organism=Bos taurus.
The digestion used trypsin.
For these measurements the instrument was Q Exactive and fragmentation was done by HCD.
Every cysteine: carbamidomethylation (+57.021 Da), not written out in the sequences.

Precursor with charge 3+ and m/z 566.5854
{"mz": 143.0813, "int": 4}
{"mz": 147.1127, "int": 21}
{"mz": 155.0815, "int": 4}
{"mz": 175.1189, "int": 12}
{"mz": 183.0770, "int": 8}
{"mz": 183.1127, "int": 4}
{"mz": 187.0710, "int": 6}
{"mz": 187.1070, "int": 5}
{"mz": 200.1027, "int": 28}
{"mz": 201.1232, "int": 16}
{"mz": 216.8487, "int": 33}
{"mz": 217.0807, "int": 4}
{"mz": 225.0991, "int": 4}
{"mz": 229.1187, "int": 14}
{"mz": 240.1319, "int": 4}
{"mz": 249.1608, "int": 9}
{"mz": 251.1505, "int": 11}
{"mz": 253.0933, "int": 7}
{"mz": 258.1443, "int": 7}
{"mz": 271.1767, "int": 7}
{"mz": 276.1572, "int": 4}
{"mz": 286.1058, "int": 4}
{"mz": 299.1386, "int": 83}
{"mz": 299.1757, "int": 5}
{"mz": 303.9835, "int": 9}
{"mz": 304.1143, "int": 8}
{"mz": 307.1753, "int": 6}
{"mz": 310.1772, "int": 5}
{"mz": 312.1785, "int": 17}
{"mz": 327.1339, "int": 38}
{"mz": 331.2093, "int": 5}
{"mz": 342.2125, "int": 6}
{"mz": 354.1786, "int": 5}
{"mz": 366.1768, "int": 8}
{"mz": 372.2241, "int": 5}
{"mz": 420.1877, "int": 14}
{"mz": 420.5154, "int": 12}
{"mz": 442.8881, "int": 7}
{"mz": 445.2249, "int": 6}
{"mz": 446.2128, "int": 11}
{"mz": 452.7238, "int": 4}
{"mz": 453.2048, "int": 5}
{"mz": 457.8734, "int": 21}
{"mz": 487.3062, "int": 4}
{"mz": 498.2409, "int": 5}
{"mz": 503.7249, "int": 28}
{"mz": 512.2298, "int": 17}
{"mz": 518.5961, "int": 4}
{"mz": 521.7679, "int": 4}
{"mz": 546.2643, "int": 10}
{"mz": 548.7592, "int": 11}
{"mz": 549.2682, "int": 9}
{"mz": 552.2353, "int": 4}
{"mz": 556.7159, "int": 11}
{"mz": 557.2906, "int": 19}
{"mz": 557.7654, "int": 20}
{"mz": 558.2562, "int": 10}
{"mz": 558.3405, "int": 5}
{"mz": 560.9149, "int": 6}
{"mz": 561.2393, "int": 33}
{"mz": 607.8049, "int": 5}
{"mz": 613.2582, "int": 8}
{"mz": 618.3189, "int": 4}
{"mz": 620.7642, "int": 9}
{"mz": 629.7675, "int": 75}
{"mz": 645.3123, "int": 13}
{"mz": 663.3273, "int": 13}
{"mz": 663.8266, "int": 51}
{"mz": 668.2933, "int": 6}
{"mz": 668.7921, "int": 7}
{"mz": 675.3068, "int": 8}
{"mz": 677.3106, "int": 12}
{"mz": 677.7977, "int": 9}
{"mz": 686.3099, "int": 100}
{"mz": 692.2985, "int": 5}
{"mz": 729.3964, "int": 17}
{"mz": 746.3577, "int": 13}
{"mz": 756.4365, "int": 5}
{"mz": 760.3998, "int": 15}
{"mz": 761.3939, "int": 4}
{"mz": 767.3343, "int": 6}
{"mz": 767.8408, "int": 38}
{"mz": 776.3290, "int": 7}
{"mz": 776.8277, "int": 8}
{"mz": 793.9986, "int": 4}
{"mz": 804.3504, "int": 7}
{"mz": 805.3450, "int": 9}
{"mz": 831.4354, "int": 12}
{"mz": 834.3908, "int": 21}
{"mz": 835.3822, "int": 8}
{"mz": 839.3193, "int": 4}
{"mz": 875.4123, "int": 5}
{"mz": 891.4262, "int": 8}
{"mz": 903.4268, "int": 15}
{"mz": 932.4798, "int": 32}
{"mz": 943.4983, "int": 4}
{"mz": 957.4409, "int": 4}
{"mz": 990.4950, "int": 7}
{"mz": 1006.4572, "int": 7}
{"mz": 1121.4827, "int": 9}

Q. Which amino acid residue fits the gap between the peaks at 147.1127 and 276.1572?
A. That is a gap of 129.0445, so it matches glutamate (E) (residue mass 129.0426).

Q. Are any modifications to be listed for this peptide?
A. No, there is none to report.

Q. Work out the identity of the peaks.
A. 147.1127 y1+ | 276.1572 y2+ | 891.4262 y8+ | 446.2128 y8++ | 1006.4572 y9+ | 503.7249 y9++ | 1121.4827 y10+ | 561.2393 y10++ | 629.7675 y11++ | 686.3099 y12++ | 457.8734 y12+++ | 767.8408 y13++ | 512.2298 y13+++ | 327.1339 b2+ | 692.2985 b5+ | 668.2933 b11++ | 776.3290 b13++ | 258.1443 y2-H2O+ | 552.2353 y10-H2O++ | 620.7642 y11-H2O++ | 677.3106 y12-H2O++ | 677.7977 y12-NH3++ | 299.1386 a2+ | 560.9149 parent-NH3+++ | 187.0710 int EG | 217.0807 int SE | 225.0991 int HD-CO | 251.1505 int LH | 253.0933 int HD | 366.1768 int LHD | 668.7921 b11++ iso1 | 776.8277 b13++ iso1

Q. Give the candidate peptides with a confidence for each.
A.
- YYLHDDREGEGSEK | confident
Another precursor seems to contribute: AQTASDAGVGVR (2+, m/z 566.29): 175.1189 y1+ | 200.1027 b2+ | 331.2093 y3+ | 558.3405 y6+ | 760.3998 y8+ | 831.4354 y9+ | 932.4798 y10+